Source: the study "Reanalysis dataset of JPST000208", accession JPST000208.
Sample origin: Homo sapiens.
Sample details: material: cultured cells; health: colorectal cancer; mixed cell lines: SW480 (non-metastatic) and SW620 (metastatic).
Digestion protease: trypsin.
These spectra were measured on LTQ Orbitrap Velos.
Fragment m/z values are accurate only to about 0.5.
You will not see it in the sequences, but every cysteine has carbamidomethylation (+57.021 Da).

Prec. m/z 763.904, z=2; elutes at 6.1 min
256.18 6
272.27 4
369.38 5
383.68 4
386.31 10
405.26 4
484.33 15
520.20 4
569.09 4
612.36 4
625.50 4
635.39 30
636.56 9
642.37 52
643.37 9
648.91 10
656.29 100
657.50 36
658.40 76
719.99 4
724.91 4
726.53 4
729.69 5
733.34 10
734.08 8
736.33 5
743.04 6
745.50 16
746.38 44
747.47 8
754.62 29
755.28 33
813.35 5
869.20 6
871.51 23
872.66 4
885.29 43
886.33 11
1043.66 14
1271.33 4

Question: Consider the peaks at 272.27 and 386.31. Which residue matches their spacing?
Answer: The spacing of 114.04 matches asparagine (N), whose residue mass is 114.04.

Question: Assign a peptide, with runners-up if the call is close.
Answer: VRVEGDNDKKNPR
Est. probability: 0.99

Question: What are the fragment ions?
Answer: y2 = 272.27 | y3 = 386.31 | y5 = 642.37 | y7 = 871.51 | y9 = 1043.66 | b2 = 256.18 | b4 = 484.33 | b6 = 656.29 | b8 = 885.29 | y3-NH3 = 369.38 | y5-NH3 = 625.50 | precursor-H2O++ = 755.28 | y5 M+1 = 643.37 | y7 M+1 = 872.66 | b8 M+1 = 886.33

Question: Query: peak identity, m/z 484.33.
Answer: The peak at m/z 484.33 comes from b4, that is, the first 4 residues (VRVE), charge 1+.

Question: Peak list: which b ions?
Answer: b2, b4, b6 and b8.

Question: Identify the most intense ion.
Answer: m/z 656.29 is identified as b6, representing the first 6 residues (VRVEGD), charge 1+.